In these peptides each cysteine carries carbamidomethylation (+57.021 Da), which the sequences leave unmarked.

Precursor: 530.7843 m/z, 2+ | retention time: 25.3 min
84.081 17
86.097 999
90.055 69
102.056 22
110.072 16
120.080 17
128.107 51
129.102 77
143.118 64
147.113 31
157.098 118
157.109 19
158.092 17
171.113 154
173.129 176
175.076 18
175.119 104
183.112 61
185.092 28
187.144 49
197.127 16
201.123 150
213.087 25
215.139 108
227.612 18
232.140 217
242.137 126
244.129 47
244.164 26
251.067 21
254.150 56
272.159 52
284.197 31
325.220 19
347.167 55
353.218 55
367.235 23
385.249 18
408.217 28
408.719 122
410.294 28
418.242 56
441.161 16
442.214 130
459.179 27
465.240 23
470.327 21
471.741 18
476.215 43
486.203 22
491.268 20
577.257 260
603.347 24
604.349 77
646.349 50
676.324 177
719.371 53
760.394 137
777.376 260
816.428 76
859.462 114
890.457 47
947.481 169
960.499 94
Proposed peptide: IGLTVTEDGR (confidence 99%)
PTMs: none
Formula: C44H77N13O17
Theoretical neutral mass: 1059.5560 Da
Mass error: -1.9 ppm
Share of listed intensity explained: 65%
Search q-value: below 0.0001
Species: Myxococcus xanthus
Measured neutral mass: 1059.554 Da
Residues whose order the peaks leave open: none
Matched peaks:
imm(L/I) 86.10
y5 577.26
y7 777.38
y2 232.14
y6 676.32
internal-TV-CO 173.13
y9 947.48
b2 171.11
internal-TV 201.12
internal-LT 215.14
y1 175.12
a2 143.12
internal-TV-H2O 183.11
internal-GLT-H2O 254.15
y3 347.17
internal-GLT 272.16
internal-LT-CO 187.14
y8 890.46
y4 476.22
b3 284.20
y4-NH3 459.18
b4-H2O 367.24
y9-H2O^2+ 465.24
imm(E) 102.06
y1-H2O 157.11
b4 385.25
y1-NH3 158.09
internal-LT-H2O 197.13

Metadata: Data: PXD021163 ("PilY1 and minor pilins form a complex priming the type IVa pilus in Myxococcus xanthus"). Source species: Myxococcus xanthus DK 1622. Sample details: strain: DK1622 derivative. Proteolytic enzyme: trypsin. The measurements were made on Q Exactive.